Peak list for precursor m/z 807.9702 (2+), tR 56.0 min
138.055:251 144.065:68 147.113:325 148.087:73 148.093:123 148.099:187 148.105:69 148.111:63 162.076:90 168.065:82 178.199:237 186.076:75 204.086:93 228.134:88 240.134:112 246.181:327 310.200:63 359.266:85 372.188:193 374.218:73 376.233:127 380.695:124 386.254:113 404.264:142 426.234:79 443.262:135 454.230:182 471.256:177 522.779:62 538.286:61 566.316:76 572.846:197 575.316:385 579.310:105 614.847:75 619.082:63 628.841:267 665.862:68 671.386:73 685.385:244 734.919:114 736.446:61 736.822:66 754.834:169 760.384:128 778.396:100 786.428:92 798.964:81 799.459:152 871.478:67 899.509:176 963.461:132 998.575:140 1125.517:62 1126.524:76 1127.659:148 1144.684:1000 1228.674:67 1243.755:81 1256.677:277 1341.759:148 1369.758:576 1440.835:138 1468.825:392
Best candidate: GSLNVPFRLGSGALVK [very likely]
Modified residues: none
Chemical formula: C73H123N21O20
Calculated monoisotopic mass: 1613.9253 Da
Bonds covered: 6 of 15
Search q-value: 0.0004
Protein match: GST N-terminal domain-containing protein (LOC112280458, A0A2K1KUA5)
Location: 93-108
Organism: Physcomitrium patens
Interpreted peaks: 1144.684 [y11] | 1369.758 [b14] | 1468.825 [b15] | 246.181 [y2] | 147.113 [y1] | 1256.677 [b13] | 628.841 [b13++] | 685.385 [b14++] | 572.846 [y11++] | 372.188 [b4] | 454.230 [b5-NH3] | 471.256 [b5] | 799.459 [precursor-NH3++] | 1341.759 [a14] | 1127.659 [y11-NH3] | 1440.835 [a15] | 443.262 [a5] | 734.919 [b15++] | 240.134 [b3-H2O] | 228.134 [int. LN] | 359.266 [y3] | 1243.755 [y12] | 798.964 [precursor-H2O++] | 871.478 [b8] | 1228.674 [a13]

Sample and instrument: Origin (species): Physcomitrium patens. Conditions of this sample: material: gametophore; extract: endogenous peptides. Enzyme field: none; sample not digested. MS instrument: Q Exactive HF | fragmentation: HCD.